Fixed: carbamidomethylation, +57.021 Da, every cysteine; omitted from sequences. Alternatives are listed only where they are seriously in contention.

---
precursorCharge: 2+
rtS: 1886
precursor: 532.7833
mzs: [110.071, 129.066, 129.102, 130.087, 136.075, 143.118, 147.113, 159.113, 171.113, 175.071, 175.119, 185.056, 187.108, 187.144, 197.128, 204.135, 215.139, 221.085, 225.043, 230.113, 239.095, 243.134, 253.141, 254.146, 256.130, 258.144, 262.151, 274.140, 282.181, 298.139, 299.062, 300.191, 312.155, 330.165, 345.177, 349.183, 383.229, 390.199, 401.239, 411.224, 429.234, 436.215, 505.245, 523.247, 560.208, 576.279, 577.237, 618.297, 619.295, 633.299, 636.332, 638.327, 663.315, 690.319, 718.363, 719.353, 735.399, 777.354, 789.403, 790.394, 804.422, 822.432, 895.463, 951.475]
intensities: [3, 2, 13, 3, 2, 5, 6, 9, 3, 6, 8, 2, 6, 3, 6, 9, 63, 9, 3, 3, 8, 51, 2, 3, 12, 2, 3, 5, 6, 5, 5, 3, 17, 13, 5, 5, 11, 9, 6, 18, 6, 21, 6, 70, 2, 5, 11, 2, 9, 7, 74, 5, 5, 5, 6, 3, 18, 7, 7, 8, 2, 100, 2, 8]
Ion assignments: 175.119 [y1 +R] | 262.151 [y2 +S] | 349.183 [y3 +S] | 436.215 [y4 +S] | 523.247 [y5 +S] | 636.332 [y6 +L] | 735.399 [y7 +V] | 822.432 [y8 +S] | 951.475 [y9 +E] | 243.134 [b2 +LE] | 330.165 [b3 +S] | 429.234 [b4 +V] | 804.422 [y8-H2O] | 312.155 [b3-H2O] | 411.224 [b4-H2O] | 215.139 [a2] | 401.239 [a4] | 159.113 [int. SV-CO] | 175.071 [int. SS] | 187.108 [int. SV] | 282.181 [int. SVL-H2O] | 300.191 [int. SVL]
Hits:
- LESVLSSSSR [firm]
Mods: none | Formula: C43H77N13O18 | Organism: Homo sapiens | Order taken from the database: none

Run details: The material is from Homo sapiens. For these spectra the fragmentation method was HCD.